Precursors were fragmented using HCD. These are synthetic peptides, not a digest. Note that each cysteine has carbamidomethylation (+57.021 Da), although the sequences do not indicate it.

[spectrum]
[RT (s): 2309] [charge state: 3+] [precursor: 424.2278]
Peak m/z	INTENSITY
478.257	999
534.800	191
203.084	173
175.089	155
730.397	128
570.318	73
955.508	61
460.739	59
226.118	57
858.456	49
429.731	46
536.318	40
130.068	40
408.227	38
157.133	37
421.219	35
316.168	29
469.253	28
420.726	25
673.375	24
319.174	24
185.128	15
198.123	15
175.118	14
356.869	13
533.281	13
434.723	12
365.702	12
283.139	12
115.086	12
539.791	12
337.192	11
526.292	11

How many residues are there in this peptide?
It has 11 residues.

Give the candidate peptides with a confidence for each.
1. MALPQGHLTFR (confidence 99%)

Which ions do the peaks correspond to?
y1 +R (175.118) | y4 +LTF (536.318) | y5 +H (673.375) | y5^2 (337.192) | y6 +G (730.397) | y6^2 (365.702) | y7 +Q (858.456) | y7^2 (429.731) | y8 +P (955.508) | y8^2 (478.257) | y8^3 (319.174) | y9^2 +L (534.800) | y9^3 (356.869) | y10^2 +A (570.318) | b2 +MA (203.084) | b3 +L (316.168) | y7-18^2 (420.726) | y7-17^2 (421.219) | y8-18^2 (469.253) | y9-17^2 (526.292) | a2 (175.089) | internal AL-28 (157.133) | internal AL (185.128) | internal PQ-28 (198.123) | internal PQ (226.118) | internal PQG (283.139) | internal PQGHL (533.281)